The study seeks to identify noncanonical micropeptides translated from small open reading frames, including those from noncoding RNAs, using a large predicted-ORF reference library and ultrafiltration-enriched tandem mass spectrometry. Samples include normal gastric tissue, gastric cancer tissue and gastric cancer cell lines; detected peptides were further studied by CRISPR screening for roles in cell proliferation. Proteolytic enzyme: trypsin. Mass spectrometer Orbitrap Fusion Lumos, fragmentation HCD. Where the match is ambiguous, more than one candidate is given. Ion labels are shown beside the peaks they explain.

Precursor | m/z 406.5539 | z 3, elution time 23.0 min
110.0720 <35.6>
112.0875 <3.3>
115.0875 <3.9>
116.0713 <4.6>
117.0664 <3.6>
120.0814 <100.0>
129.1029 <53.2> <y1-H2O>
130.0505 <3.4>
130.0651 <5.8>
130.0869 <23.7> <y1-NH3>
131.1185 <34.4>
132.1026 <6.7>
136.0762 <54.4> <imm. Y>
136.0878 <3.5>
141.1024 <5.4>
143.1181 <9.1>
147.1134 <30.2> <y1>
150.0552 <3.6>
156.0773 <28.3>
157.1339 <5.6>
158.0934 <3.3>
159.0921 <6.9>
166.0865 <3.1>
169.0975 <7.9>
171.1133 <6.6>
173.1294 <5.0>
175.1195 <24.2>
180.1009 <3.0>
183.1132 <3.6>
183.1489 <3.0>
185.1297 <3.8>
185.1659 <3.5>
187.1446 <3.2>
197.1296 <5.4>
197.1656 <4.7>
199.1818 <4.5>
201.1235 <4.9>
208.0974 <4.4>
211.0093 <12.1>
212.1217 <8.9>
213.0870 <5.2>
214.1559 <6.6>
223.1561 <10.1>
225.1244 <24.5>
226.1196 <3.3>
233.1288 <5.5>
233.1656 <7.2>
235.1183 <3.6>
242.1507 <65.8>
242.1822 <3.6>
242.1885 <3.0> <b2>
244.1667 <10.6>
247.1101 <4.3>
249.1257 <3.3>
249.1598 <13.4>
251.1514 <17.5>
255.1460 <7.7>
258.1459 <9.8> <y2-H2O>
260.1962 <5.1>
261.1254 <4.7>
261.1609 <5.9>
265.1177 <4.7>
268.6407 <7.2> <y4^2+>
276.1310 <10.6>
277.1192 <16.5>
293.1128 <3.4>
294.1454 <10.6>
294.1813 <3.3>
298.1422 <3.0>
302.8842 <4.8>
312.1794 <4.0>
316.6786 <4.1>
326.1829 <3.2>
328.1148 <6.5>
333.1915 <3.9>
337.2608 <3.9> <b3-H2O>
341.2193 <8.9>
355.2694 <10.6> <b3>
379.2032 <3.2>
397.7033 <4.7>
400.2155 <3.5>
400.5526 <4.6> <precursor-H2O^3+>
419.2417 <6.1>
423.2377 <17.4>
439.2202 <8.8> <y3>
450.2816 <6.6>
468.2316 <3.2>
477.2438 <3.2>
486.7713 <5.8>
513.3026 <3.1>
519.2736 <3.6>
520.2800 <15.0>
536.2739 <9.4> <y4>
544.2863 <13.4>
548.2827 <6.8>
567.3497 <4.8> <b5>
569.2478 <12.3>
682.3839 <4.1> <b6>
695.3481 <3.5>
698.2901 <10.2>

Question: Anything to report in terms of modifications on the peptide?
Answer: The answer is no.

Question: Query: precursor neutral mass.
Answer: M = (m/z − 1.00728) × 3 = 1216.640 Da.

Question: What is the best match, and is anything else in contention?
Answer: {"KLLPDDPYEK": "99%"}

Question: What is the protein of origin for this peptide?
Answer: Glutathione S-transferase omega-1 (GSTO1, P78417), residues 101 to 110.

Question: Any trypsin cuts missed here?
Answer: 1 found, after K1.

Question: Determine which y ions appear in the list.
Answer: y1, y3 and y4.

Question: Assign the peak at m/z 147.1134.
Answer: The ion y1 accounts for m/z 147.1134: the last residue (K), charge 1+.